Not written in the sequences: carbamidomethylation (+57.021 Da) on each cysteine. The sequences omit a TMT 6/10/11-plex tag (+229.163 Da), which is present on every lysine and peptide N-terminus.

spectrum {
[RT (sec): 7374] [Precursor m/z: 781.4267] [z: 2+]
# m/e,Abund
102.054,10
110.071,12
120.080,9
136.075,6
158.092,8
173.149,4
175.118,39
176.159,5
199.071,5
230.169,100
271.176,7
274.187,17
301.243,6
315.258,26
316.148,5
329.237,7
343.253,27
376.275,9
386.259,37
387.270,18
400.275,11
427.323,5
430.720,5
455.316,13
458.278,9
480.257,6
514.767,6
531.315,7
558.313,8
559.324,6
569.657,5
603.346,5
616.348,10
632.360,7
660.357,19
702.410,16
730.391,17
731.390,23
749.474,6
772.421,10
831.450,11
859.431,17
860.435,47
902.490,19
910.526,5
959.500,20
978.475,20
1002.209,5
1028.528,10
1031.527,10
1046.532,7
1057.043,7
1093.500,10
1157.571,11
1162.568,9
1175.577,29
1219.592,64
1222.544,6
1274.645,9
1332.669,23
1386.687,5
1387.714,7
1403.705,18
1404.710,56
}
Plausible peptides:
1. IGMEAEVSEVIR: 99%
Modified residues: only the fixed ones; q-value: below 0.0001; Protein: EGF-like domain-containing protein (LRP2, A0ABI8A380); Neutral mass: 1560.839 Da
Fragment ions: 175.12: y1, 387.27: y3, 603.35: y5, 702.41: y6, 831.45: y7, 902.49: y8, 1031.53: y9, 1162.57: y10, 1219.59: y11, 343.25: b1, 400.28: b2, 531.32: b3, 660.36: b4, 731.39: b5, 860.44: b6, 959.50: b7, 1046.53: b8, 1175.58: b9, 1274.65: b10, 1387.71: b11, 158.09: y1-NH3, 271.18: y2-NH3, 1028.53: b8-H2O, 1157.57: b9-H2O, 315.26: a1, 632.36: a4, 772.42: precursor-H2O++, 316.15: int EVS, 102.05: imm. E, 230.17: tag ion

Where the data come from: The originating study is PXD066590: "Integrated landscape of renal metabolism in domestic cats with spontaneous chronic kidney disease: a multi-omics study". Taxonomy: Felis catus. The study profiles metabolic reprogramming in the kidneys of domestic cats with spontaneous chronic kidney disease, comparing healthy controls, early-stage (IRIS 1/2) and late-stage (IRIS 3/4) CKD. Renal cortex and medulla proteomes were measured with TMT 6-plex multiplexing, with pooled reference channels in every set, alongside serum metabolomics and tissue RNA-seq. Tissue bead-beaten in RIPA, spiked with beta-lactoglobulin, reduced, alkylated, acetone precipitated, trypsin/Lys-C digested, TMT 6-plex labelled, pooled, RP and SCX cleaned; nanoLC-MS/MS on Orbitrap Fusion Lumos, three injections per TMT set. Experimental condition: material: kidney cortex. enzyme=trypsin. Analysis was carried out on Orbitrap Fusion Lumos.